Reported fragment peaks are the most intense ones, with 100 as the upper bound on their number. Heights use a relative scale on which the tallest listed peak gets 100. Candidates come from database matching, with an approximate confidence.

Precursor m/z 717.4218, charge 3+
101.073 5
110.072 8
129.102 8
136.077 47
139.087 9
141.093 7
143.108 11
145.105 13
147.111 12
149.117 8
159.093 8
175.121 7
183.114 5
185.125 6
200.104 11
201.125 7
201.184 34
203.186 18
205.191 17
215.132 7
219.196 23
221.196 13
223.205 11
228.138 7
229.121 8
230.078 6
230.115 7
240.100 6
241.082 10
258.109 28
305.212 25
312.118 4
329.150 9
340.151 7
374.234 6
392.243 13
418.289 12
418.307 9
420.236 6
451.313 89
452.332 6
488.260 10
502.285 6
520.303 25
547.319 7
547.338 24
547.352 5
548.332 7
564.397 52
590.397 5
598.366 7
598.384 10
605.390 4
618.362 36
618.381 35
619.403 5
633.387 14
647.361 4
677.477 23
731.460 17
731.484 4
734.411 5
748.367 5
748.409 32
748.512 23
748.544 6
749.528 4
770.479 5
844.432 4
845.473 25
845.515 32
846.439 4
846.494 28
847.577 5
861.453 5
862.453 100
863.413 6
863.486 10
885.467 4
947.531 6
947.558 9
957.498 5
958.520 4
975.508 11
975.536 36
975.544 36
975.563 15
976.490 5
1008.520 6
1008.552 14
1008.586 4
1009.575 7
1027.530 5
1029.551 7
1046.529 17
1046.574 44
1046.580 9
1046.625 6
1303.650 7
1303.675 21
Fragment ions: y1 451.313, y2 564.397, y3 677.477, y4 748.512, y5 847.577, b1 392.243, b2 520.303, b3 633.387, b4 748.409, b5 862.453, b6 975.544, b7 1046.580, b9 1303.675, y4-NH3 731.484, b2-H2O 502.285, b5-H2O 844.432, b6-NH3 958.520, b7-NH3 1029.551, a3 605.390, intact tag 305.212
Ranking:
* [iTRAQ8plex]-SQLDNLAQEVALLK[iTRAQ8plex] - high, 99%
PTMs: an iTRAQ 8-plex tag on the N-terminus and an iTRAQ 8-plex tag on K14
Chemical formula: C81[13C]14H164N24[15N]2O29
Calculated mass: 2149.2568 Da
Error: -6.1 ppm
Intensity explained: 35%
From protein: C-type lectin domain family 3 member B (CLEC3B, A0ABI8ARZ4)
Protein positions: 86-99
Observed mass: 2149.244 Da
Residues the ladder does not order: Q8-E9

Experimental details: Sample species: Felis catus. Sample details: time: 7 days post-infection. Digestion: trypsin. Data were collected on TripleTOF 5600.